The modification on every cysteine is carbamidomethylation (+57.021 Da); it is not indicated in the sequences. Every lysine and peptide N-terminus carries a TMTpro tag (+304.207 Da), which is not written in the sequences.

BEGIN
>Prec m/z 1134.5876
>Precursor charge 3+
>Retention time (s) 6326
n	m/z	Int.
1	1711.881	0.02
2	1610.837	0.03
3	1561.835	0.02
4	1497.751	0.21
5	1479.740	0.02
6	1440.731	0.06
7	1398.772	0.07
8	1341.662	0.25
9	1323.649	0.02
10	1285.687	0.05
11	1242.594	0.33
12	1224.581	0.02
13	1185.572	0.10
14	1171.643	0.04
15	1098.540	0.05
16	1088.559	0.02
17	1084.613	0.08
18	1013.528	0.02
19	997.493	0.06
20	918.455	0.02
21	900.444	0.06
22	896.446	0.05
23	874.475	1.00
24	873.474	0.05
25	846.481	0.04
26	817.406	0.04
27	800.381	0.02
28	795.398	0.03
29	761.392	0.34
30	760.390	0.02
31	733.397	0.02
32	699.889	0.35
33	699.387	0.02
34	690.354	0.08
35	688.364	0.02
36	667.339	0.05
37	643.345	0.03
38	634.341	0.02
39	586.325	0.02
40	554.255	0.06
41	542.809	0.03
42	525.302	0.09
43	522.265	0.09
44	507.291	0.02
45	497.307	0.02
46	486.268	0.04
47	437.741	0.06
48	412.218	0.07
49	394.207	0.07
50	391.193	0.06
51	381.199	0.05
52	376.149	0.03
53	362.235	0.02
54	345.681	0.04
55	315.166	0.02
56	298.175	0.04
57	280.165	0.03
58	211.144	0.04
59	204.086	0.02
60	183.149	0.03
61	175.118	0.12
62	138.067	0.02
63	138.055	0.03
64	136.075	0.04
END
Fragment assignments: y1 +R 175.118; y3 +TD 391.193; y4 +Y 554.255; y5 +L 667.339; y6 +Q 795.398; y7 +T 896.446; y8 +T 997.493; y9 +T 1098.540; y10 +S 1185.572; y11 +G 1242.594; y12 +V 1341.662; y13 +V 1440.731; y14 +G 1497.751; y15 +L 1610.837; y16 +T 1711.881; b1 +G 362.235; b2 +C 522.265; b4 +PA 690.354; b5 +A 761.392; b6 +L 874.475; b8 +PL 1084.613; b9 +S 1171.643; b10 +N 1285.687; b11 +L 1398.772; b12 +Y 1561.835; y11-18 1224.581; y12-18 1323.649; y14-18 1479.740; a5 733.397; a6 846.481; int. LP-28 183.149; int. LP 211.144; int. PLS-18 280.165; int. PLS 298.175; int. LSN 315.166; int. PLSN 412.218; int. PLSNL 525.302; int. PLSNLY 688.364; Imm-Y 136.075
Assignment: GCPAALPLSNLYETLGVVGSTTTQLYTDR
Match confidence: 0.99
Also possible: none close
Modifications: only the fixed ones
Elemental formula: C143[13C]7H242N36[15N]2O49S
Theoretical neutral mass: 3400.7509 Da
Mass error: -2.9 ppm
Matched intensity: 78%
Backbone bonds with an ion: 25 of 28
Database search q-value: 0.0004
Species: Homo sapiens
Measured neutral mass: 3400.741 Da

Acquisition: Sample: Homo sapiens. Peptides were produced with trypsin as the protease. Precursors were fragmented using HCD; instrument: Orbitrap Exploris 480.